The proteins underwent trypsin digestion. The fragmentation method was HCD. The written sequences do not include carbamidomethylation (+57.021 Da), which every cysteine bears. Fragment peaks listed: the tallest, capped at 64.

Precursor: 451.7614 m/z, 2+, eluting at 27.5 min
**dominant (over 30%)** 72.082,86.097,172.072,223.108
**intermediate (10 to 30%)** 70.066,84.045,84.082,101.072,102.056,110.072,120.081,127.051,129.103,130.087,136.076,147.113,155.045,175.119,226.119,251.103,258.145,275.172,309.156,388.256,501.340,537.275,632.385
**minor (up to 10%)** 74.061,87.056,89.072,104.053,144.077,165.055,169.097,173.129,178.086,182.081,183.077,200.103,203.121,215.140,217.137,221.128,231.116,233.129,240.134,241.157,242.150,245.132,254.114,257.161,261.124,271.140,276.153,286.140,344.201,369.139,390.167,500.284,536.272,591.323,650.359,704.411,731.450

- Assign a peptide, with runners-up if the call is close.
  GNVMLLQK - almost certain, 99%

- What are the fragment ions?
  86.10: imm. L/I
172.07: b2
72.08: imm. V
258.15: y2-NH3
101.07: imm. Q
129.10: y1-H2O
84.05: imm. Q-NH3
147.11: y1
501.34: y4
155.05: b2-NH3
632.39: y5
84.08: imm. K-NH3
388.26: y3
275.17: y2
130.09: y1-NH3
257.16: y2-H2O
245.13: int. ML
242.15: int. LQ
104.05: imm. M
271.14: b3
254.11: b3-NH3
87.06: imm. N
731.45: y6
217.14: int. ML-CO
231.12: int. VM
203.12: int. VM-CO
144.08: a2
344.20: int. VML